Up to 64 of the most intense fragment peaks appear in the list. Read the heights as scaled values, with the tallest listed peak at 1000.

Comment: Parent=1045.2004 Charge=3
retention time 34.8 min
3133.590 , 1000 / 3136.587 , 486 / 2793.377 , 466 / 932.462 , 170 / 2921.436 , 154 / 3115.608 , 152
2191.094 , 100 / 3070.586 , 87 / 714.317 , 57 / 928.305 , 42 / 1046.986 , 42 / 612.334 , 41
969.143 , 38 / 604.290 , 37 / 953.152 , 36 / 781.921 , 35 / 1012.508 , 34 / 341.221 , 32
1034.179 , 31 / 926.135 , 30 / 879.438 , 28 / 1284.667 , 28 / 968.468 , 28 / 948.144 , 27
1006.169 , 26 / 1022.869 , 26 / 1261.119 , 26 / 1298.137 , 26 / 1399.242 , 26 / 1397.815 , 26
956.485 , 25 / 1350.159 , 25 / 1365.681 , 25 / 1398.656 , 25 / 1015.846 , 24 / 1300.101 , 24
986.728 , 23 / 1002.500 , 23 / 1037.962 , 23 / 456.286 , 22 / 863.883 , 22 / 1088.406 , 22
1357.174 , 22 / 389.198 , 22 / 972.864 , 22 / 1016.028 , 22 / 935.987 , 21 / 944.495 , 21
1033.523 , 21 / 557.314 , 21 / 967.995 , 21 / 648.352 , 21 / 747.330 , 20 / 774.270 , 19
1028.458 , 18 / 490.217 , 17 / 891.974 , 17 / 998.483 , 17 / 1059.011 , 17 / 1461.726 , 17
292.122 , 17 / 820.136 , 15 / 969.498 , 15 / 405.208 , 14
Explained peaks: 405.208 is y3 +TER, 612.334 is y11^2+, 781.921 is y14^2+ +PEL, 2191.094 is y20, 1298.137 is y24^2+, 2793.377 is y26 +PT, 2921.436 is y27 +Q, 341.221 is b3 +VIQ, 1059.011 is y19-17^2+, 3133.590 is parent
Peptide candidates:
- VIQPTSGM[Oxidation]IGSLSM[Oxidation]HPELANAHNVIVTER [90%]
Modified residues: oxidation on M8 and oxidation on M14; Formula: C133H221N39O44S2; Explained intensity: 47%; Bonds covered: 7 of 28; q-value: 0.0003; Source protein: Desmoglein-1 (DSG1, Q02413); Residues the ladder does not order: V1-I2, P4-T5, S6-I9, G10-H15, P16-L18, A19-V26, T27-R29

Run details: Species of origin: Caulobacter vibrioides NA1000. Sample details: strain: NA1000; material: whole cells. The protease here was trypsin. Spectra from timsTOF Pro.